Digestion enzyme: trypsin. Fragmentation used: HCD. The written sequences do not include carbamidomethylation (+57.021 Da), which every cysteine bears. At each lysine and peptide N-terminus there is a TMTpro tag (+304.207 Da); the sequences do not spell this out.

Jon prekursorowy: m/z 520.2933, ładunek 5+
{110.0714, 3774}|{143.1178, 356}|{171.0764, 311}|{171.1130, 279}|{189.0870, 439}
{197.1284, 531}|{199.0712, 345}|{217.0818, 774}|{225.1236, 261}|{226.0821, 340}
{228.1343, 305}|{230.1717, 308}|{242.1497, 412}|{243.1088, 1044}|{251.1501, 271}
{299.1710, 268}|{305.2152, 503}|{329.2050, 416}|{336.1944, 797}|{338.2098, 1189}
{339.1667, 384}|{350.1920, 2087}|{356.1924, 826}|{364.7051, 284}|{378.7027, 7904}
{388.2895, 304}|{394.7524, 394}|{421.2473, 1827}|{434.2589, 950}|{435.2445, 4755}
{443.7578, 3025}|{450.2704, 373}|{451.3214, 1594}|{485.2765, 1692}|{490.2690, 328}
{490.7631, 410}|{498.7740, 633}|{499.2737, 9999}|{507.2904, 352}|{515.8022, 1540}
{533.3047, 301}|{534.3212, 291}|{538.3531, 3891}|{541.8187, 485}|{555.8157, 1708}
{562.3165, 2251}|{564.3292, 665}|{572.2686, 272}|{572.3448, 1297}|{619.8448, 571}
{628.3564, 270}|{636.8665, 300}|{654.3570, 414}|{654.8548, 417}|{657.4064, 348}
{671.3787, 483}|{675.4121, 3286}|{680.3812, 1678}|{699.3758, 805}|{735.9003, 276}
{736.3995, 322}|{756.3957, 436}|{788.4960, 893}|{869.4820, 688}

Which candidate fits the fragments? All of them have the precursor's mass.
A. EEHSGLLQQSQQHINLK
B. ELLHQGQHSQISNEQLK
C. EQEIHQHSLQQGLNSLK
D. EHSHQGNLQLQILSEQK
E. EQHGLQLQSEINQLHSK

Chosen: E (EQHGLQLQSEINQLHSK). Ion matches (b and y): 2 for A, 3 for B, 3 for C, 2 for D and 21 for E.

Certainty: very high
Annotated peaks: immonium H 110.07 | int(GL-CO) 143.12 | int(GL) 171.11 | int(SE-CO) 189.09 | int(SE-H2O) 199.07 | int(SE) 217.08 | int(IN) 228.13 | int(LQ) 242.15 | int(NQ) 243.11 | int(LH) 251.15 | int(GLQ) 299.17 | intact tag 305.22 | y3-H2O++ 329.21 | y3++ 338.21 | b3++ 350.19 | int(INQ) 356.19 | b4++ 378.70 | y4++ 394.75 | b1+ 434.26 | b5++ 435.24 | y5-NH3++ 450.27 | y1+ 451.32 | b6-H2O++ 490.27 | b6-NH3++ 490.76 | b6++ 499.27 | y6-NH3++ 507.29 | y6++ 515.80 | a2+ 534.32 | y2+ 538.35 | b7++ 555.82 | b2+ 562.32 | y7++ 572.34 | b8++ 619.84 | y8-NH3++ 628.36 | y8++ 636.87 | b9-H2O++ 654.36 | b9-NH3++ 654.85 | y3-H2O+ 657.41 | a3+ 671.38 | y3+ 675.41 | y9++ 680.38 | b3+ 699.38 | y10-NH3++ 735.90 | y10-NH3++ isotope 736.40 | b4+ 756.40 | y4+ 788.50 | b5+ 869.48